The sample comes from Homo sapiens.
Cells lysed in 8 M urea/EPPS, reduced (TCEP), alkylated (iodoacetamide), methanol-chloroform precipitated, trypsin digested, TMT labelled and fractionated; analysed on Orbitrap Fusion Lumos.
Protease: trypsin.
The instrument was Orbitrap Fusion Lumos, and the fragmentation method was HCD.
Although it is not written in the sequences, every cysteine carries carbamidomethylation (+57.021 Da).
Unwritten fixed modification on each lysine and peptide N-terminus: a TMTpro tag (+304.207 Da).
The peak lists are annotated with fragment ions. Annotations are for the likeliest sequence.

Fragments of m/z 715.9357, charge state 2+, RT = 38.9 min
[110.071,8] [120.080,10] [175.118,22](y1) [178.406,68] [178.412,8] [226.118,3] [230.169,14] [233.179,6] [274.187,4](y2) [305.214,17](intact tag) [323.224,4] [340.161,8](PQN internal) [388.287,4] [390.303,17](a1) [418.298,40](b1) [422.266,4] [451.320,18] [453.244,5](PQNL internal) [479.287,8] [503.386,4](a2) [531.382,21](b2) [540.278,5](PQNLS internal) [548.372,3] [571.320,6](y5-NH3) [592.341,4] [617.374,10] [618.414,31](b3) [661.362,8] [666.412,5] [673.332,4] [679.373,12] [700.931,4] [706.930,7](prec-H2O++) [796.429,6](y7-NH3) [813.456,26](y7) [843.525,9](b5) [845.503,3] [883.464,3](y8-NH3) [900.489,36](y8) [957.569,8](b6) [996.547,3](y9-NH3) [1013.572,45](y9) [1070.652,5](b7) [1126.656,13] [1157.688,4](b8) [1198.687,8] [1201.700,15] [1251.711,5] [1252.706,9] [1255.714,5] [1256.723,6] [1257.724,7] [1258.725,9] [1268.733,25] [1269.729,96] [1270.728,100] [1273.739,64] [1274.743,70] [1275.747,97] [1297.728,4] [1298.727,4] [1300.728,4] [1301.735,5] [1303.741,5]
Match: LISPQNLSVR (very strong, 99%)
Formula: C57[13C]7H112N16[15N]2O18 | Calculated monoisotopic mass: 1429.8578 Da | From protein: Probable helicase senataxin (SETX, Q7Z333) | Protein positions: 1328-1337 | Species: Homo sapiens | Residues whose order the peaks leave open: P4-Q5